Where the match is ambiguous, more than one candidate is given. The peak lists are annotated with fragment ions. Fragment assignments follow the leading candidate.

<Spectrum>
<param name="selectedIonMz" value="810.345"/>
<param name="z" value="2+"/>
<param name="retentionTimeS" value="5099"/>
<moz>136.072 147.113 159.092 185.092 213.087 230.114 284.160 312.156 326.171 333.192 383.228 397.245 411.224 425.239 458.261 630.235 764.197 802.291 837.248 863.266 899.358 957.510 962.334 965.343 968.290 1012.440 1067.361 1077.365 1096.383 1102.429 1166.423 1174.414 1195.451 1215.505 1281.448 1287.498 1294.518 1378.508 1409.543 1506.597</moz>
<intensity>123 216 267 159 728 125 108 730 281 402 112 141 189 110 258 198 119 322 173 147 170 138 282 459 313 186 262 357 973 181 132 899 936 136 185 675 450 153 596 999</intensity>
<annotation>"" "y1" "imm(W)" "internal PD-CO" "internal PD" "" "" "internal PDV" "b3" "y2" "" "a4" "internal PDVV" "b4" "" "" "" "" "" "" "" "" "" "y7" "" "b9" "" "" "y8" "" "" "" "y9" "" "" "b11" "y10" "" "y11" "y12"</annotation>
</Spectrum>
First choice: IPDVVMYGDC(+57.02)DWK and a sodium ion in place of a proton (+21.982 Da), position not fixed by the fragments [highly likely]
Measured neutral mass: 1618.675 Da

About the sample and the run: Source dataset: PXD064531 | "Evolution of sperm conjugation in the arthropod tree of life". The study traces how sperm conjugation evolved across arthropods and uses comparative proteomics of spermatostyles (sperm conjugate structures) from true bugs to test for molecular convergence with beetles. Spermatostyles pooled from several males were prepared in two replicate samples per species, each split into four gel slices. enzyme=trypsin. MS/MS acquired on Orbitrap Fusion Lumos.